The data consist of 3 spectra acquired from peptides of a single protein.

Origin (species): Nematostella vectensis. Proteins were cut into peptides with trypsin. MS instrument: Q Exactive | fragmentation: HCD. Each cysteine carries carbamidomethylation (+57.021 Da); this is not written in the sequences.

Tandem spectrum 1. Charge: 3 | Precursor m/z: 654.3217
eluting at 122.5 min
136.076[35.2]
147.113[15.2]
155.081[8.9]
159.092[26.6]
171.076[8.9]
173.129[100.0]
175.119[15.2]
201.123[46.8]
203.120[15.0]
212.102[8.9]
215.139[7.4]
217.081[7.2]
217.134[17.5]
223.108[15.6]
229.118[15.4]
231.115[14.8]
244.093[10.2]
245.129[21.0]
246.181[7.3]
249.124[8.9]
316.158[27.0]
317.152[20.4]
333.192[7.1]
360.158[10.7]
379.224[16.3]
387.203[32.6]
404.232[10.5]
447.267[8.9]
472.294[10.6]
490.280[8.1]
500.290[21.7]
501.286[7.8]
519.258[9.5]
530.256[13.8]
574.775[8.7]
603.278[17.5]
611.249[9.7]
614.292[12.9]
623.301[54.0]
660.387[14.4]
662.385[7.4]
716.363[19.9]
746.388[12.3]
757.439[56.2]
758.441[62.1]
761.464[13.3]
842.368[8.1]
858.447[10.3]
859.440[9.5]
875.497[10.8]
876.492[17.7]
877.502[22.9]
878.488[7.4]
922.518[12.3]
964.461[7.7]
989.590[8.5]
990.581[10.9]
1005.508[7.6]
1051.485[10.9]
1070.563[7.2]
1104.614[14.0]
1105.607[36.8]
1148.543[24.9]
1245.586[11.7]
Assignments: y1 (147.113), immonium W (159.092), b2 (217.081), y2 (333.192), internal-DPF (360.158), y3-17 (387.203), y3 (404.232), internal-PFAAL (500.290), y4 (519.258), y10^2 (574.775), b6 (603.278), y11-18^2 (614.292), y11^2 (623.301), b7 (716.363), y6 (746.388), y8 (964.461), y9 (1051.485), y10 (1148.543), y11 (1245.586)
Sequence: TDPFAALPPSSMNLDAWK (prob. 0.99)

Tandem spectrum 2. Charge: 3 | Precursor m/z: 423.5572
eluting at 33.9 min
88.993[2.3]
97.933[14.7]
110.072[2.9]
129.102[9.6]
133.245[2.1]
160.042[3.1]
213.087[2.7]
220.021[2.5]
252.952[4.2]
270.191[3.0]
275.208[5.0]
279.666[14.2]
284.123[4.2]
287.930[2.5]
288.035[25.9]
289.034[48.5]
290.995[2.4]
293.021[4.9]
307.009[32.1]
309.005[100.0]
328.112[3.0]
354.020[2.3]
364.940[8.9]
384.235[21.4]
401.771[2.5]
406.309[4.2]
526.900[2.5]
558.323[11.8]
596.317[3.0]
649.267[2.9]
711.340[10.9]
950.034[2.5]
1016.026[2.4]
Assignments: y1-18 (129.102), b2 (270.191), y2 (275.208), y5^2 (279.666), b3 (384.235), y5 (558.323), b5 (596.317), b6 (711.340)
Sequence: RLNPDDPADKK (prob. 0.99)

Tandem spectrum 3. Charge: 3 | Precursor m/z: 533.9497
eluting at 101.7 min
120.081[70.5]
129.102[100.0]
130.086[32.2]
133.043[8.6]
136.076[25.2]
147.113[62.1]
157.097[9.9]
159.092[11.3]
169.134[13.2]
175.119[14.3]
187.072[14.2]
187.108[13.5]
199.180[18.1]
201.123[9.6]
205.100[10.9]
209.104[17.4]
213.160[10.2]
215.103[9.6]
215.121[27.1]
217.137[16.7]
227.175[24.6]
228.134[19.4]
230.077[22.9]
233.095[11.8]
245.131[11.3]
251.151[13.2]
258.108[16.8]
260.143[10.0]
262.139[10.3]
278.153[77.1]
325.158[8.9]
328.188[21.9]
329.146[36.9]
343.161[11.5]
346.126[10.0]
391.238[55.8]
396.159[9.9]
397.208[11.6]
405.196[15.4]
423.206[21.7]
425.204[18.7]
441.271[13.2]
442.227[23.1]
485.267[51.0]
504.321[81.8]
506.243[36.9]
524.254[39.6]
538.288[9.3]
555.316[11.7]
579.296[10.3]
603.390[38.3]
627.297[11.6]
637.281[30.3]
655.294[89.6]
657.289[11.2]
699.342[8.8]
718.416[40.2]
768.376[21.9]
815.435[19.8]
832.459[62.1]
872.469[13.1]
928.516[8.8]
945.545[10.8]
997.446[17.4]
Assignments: y1-18 (129.102), y1-17 (130.086), immonium Y (136.076), y1 (147.113), internal-DV-28 (187.108), internal-LL-28 (199.180), internal-MT-28 (205.100), internal-VL (213.160), internal-DV (215.103), internal-ML-28 (217.137), internal-LL (227.175), internal-LN (228.134), internal-ND (230.077), internal-MT (233.095), internal-ML (245.131), y2-18 (260.143), y2 (278.153), internal-DVL (328.188), internal-NDV (329.146), internal-LND (343.161), y3 (391.238), internal-YMT (396.159), b3-18 (405.196), b3 (423.206), internal-DVLL (441.271), internal-LNDV (442.227), y4 (504.321), b4-18 (506.243), b4 (524.254), y5 (603.390), a5 (627.297), b5-18 (637.281), b5 (655.294), y6 (718.416), b6 (768.376), y7-17 (815.435), y7 (832.459), y8-17 (928.516), y8 (945.545), b8 (997.446)
Sequence: KYMTMLNDVLLMK (prob. 0.99)

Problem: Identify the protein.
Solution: Elongation factor 1-gamma (NEMVEDRAFT_v1g178546, A7RIW1).

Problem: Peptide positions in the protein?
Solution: KYMTMLNDVLLMK (133-145), TDPFAALPPSSMNLDAWK (263-280), RLNPDDPADKK (389-399).

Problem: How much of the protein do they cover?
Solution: In residues: 42 of 425, or 10%.